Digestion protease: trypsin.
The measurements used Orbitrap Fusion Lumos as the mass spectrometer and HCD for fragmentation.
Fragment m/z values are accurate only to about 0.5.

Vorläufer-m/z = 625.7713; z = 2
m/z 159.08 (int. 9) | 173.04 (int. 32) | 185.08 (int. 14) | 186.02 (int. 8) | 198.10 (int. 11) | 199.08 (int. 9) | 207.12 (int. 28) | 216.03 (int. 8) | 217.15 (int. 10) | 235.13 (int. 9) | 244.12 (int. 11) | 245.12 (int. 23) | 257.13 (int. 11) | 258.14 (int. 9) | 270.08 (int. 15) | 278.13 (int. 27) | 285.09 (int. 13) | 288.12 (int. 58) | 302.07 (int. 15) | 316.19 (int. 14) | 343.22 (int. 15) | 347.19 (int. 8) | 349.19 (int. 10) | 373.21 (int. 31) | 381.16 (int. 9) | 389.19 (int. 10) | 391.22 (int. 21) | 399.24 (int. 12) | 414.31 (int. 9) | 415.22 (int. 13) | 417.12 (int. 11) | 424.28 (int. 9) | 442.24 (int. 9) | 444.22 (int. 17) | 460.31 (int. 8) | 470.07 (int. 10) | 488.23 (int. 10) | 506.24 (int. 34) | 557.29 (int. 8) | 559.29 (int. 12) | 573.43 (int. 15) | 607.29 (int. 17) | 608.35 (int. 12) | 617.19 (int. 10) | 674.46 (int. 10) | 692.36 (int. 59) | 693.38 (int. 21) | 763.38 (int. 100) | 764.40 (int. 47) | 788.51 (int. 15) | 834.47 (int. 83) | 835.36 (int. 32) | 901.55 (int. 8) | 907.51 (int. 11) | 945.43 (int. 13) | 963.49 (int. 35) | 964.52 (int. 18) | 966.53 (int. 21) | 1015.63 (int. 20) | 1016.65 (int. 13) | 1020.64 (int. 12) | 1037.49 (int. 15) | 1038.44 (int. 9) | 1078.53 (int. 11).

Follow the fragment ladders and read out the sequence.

The precursor appears at m/z 625.7713 with charge 2+; its neutral mass is 1249.528 Da.

y ions in order from the C-terminus, measured from water plus a proton (19.018):
y2 278.13: +259.11 = possibly C + R, or K/Q + M (order not shown)
y3 391.22: +113.09 = L/I
y4 506.24: +115.02 = D
y5 692.36: +186.12 = W
y6 763.38: +71.02 = A
y7 834.47: +71.09 = A
y8 963.49: +129.02 = E
y9 1078.53: +115.04 = D
Mass difference, last y ion to MH+: 172.01 = possibly A + T, or D + G (order not shown)

Starting from a proton (1.007), the b series reads from the N-terminus:
b2 173.04: +172.03 = possibly A + T, or D + G (order not shown)
b3 288.12: +115.08 = D
b4 417.12: +129.00 = E
b6 559.29: +142.17 = a gap consistent with A + A

The steps fix <gap 172.03>DEAAWDL<gap 259.11>, where a mass stands for residues that they leave open. Mass does not tell L from I, so L stands for either.

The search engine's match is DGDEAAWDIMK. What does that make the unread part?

- DG: calculated 172.048, observed 172.03
- MK: calculated 259.135, observed 259.11
The peptide's calculated mass is 1249.529 Da.

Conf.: very strong
Marked peaks:
mz,ion
278.13,y2
391.22,y3
506.24,y4
692.36,y5
763.38,y6
834.47,y7
963.49,y8
1078.53,y9
173.04,b2
288.12,b3
417.12,b4
559.29,b6
373.21,y3-H2O
270.08,b3-H2O
470.07,b5-H2O
389.19,a4
460.31,a5
488.23,b5 or y4-H2O
945.43,y8-H2O or a9
159.08,Imm-W
693.38,y5 M+1
764.40,y6 M+1
835.36,y7 M+1
964.52,y8 M+1